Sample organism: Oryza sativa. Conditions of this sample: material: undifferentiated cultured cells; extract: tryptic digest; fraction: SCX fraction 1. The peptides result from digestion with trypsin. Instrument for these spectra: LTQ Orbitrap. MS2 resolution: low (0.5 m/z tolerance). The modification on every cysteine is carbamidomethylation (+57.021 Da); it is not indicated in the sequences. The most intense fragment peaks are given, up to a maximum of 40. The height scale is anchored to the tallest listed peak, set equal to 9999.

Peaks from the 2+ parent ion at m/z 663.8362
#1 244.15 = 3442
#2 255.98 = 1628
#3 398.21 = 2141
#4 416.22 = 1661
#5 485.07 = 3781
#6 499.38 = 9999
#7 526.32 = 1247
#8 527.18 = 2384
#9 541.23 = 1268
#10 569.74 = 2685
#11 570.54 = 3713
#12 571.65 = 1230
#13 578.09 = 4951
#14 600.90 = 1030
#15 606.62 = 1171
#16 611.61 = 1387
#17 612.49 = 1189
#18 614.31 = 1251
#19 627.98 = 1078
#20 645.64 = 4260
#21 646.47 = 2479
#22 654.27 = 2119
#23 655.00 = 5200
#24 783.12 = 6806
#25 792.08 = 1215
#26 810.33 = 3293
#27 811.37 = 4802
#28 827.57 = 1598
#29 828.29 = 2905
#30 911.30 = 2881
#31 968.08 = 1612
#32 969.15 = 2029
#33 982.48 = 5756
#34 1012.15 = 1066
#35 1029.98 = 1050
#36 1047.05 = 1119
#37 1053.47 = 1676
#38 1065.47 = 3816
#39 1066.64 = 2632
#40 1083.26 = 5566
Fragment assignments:
y2: 244.15
y5: 499.38
y8: 783.12
y9: 911.30
y10: 982.48
y11: 1053.47
y12(2+): 578.09
y13(2+): 606.62
b5: 416.22
b9: 828.29
b11: 1012.15
b12: 1083.26
b3-H2O: 255.98
b5-H2O: 398.21
b6-H2O: 526.32
b9-H2O: 810.33
b12-H2O: 1065.47
b6-NH3 or y11(2+): 527.18
precursor-H2O(2+): 655.00
b12-H2O 13C: 1066.64
Ranking: {"DGTAAQGNLPSAPK": 0.99}
PTMs: none; Chemical formula: C55H91N17O21; Calculated mass: 1325.6575 Da; Backbone bonds with an ion: 9 of 13; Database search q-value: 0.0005; Stretches of unproven order: G7-L9, P10-S11, P13-K14